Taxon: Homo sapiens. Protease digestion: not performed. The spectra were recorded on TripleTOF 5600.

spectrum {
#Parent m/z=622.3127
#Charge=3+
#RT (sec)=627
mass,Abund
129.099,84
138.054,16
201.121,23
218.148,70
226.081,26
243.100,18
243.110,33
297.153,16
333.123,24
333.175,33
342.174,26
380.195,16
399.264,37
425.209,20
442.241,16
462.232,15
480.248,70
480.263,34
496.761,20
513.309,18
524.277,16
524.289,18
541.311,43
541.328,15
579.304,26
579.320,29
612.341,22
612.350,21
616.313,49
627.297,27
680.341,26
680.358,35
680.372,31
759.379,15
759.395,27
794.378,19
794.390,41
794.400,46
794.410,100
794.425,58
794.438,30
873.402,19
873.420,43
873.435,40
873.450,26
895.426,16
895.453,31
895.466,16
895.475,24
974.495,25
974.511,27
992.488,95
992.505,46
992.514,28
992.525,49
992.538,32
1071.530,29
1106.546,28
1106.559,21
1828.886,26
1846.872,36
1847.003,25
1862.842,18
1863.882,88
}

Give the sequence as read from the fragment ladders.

Taking the precursor at m/z 622.3127 with its charge of 3+, we get a neutral mass of 1863.916 Da.

y ladder, starting at 19.018 for water plus a proton, read from the C-terminus:
y2 218.148: +199.130 = a mass that would fit A + K
y3 333.175: +115.027 = D
y4 480.248: +147.073 = F
y5 579.320: +99.072 = V
y6 680.358: +101.038 = T
y7 794.400: +114.042 = N
y8 895.453: +101.053 = T
y9 992.505: +97.052 = P
y10 1106.546: +114.041 = N
Going from the last y ion to the whole peptide (MH+): 758.38 = a gap, left open

For the b series, read from the N-terminus and start from a proton (1.007):
b? 442.241: +441.234 = a gap, left open
b? 541.311: +99.070 = V
b? 612.350: +71.039 = A
b? 759.379: +147.029 = M(+15.99)
b? 873.420: +114.041 = N
b? 1071.530: +198.110 = a mass that would fit P + T

So far the sequence reads <gap 441.234>VAM(+15.99)NPTNTVFD<gap 199.130>, with masses in place of the unread parts.

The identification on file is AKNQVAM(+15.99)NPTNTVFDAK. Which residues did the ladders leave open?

441.234 = AKNQ (calculated 441.234)
199.130 = AK (calculated 199.132)
Its calculated mass is 1863.915 Da, and the precursor gives 1863.916.

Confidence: 99%
Ions assigned: 129.099 is y1-H2O | 480.248 is y4 | 218.148 is y2 | 616.313 is precursor-H2O^3+ | 794.400 is y7 | 992.505 is y9 | 873.420 is b8 | 541.311 is b5 | 680.358 is y6 | 333.175 is y3 | 895.453 is y8 | 1071.530 is b10 | 579.320 is y5 | 1106.546 is y10 | 627.297 is y11^2+ | 342.174 is int. NQV | 974.495 is y9-H2O | 333.123 is int. AM(+15.99)N | 201.121 is y2-NH3 | 612.350 is b6 | 496.761 is y9^2+ | 425.209 is b4-NH3 | 513.309 is a5 | 297.153 is b3-NH3 | 442.241 is b4 | 380.195 is b7^2+ | 524.277 is b5-NH3 | 759.379 is b7 | 462.232 is y4-H2O